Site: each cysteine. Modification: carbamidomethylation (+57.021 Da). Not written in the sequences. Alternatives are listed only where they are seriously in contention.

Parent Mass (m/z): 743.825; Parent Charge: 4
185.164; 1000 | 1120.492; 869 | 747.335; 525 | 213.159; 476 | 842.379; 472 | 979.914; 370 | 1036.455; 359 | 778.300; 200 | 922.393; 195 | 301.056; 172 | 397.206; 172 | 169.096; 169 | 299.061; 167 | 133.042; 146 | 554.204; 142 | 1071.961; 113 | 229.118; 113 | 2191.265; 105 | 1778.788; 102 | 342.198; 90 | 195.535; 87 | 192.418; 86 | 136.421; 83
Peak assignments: 185.164 (a(2)+); 1120.492 (y(19)++); 747.335 (y(19)+++); 213.159 (b(2)+); 842.379 (y(14)++); 979.914 (y(16)++); 1036.455 (y(17)++); 778.300 (y(6)+); 922.393 (y(15)++); 397.206 (int(PALD)); 169.096 (int(PA)); 133.042 (immonium C(cam)); 554.204 (y(4)+); 1071.961 (y(18)++); 229.118 (int(VE)); 342.198 (b(3)+)
Best hit: LVESSGCPALDCPESHQITLSHSCCK
Confidence: 0.90
PTMs: only the fixed ones
Formula: C120H194N36O44S4
Monoisotopic mass: 2971.2932 Da
Bond coverage: 10 of 25
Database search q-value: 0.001
Precursor neutral mass: 2971.271 Da
Order taken from the database: L1-V2, S4-C7, P13-L20, S21-H22, S23-K26

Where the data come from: Enzyme used for proteolysis: trypsin. Mass spectrometer Q Exactive, fragmentation HCD.